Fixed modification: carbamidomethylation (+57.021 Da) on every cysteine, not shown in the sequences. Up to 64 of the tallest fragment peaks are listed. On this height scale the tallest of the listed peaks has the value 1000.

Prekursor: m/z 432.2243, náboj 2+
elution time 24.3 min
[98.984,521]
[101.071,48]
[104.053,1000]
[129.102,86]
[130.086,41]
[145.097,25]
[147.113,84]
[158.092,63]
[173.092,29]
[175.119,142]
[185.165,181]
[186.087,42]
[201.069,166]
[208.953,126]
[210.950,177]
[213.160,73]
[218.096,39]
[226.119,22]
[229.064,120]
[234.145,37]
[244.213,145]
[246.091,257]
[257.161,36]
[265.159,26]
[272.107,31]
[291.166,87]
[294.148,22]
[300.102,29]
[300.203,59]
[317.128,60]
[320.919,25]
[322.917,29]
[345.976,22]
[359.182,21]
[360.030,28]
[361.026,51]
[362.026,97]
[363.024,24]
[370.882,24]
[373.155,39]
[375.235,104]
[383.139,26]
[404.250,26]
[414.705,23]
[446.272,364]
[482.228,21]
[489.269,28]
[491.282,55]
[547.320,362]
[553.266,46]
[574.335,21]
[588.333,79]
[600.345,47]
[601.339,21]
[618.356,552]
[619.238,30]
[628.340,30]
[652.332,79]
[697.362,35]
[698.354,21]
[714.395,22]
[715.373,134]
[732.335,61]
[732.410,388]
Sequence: MNATATVR - 99%
Molecular formula: C34H62N12O12S; Explained intensity: 51%; Cleavages seen: 5 of 7; Source protein: Pyruvate, phosphate dikinase (PPDK, P37213); Neutral mass: 862.434 Da; Order not shown by the fragments: M1-N2, T6-V7
Marked peaks: y1 (175.119) | y3 (375.235) | y4 (446.272) | y5 (547.320) | y6 (618.356) | b2 (246.091) | b3 (317.128) | y1-NH3 (158.092) | y2-NH3 (257.161) | y5-H2O 2+ (265.159) | y6-H2O (600.345) | y7-H2O (714.395) | y7-NH3 (715.373) | b2-NH3 (229.064) | b3-NH3 (300.102) | a2 (218.096) | AT-CO internal (145.097) | AT internal (173.092) | NA internal (186.087) | M immonium (104.053)

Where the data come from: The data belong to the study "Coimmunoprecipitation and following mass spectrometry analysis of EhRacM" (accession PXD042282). The material is from Entamoeba histolytica HM-1:IMSS. Proteins were proteolysed with trypsin. Data acquired on Orbitrap Fusion Lumos.